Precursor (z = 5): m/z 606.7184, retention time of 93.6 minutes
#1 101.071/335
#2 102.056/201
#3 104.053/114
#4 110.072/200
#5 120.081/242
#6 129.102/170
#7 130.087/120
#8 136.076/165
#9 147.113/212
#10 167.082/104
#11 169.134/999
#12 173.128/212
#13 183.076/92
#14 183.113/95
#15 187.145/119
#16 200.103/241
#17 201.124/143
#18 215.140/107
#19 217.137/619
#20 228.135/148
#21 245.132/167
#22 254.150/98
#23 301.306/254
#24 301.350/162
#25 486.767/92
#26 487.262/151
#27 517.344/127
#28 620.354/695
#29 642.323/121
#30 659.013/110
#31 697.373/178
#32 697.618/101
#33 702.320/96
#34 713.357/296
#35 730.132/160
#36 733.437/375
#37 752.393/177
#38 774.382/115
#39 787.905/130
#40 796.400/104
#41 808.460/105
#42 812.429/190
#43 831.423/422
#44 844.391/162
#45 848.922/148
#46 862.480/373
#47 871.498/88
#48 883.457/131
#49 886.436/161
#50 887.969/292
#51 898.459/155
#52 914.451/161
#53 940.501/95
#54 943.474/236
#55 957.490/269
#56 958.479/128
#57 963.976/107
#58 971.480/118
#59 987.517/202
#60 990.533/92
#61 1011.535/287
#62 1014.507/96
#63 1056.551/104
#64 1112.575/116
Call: LMELRGADAVAQISAHYGGVQEICTRLK
P(correct): 99%
Modifications: none; Chemical formula: C130H217N39O40S2; Calculated monoisotopic mass: 3028.5586 Da; Precursor mass error: -1.0 ppm; Cleavages seen: 16 of 27; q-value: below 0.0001; Protein: Plasma membrane calcium-transporting ATPase 4 (Atp2b4, Q6Q477); Species: Mus musculus; Neutral mass: 3028.556 Da
Labelled peaks:
y5 620.354
a2 217.137
y15^2 831.423
y6 733.437
y7 862.480
imm Q 101.071
y16^2 887.969
b20-H2O^2 1011.535
b9 957.490
int. AQ 200.103
y17-NH3^2 943.474
int. IS-CO 173.128
y1 147.113
y18^2 987.517
imm E 102.056
imm H 110.072
y13^2 752.393
y1-H2O 129.102
b2 245.132
imm Y 136.076
b8 886.436
b4 487.262
int. VQ 228.135
int. IS 201.124
y14^2 787.905
y4 517.344
y1-NH3 130.087
imm M 104.053
y23^3 796.400
b10 1056.551
int. IS-H2O 183.113
y8-H2O^2 486.767
y8 990.533

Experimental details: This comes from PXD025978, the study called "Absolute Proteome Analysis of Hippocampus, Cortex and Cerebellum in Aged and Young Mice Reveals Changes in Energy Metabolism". Sample from Mus musculus. Sample details: strain: C57BL/10J; extract: SDS lysate, MED FASP LysC and trypsin digest. The protease here was trypsin. Acquired on Q Exactive HF with HCD.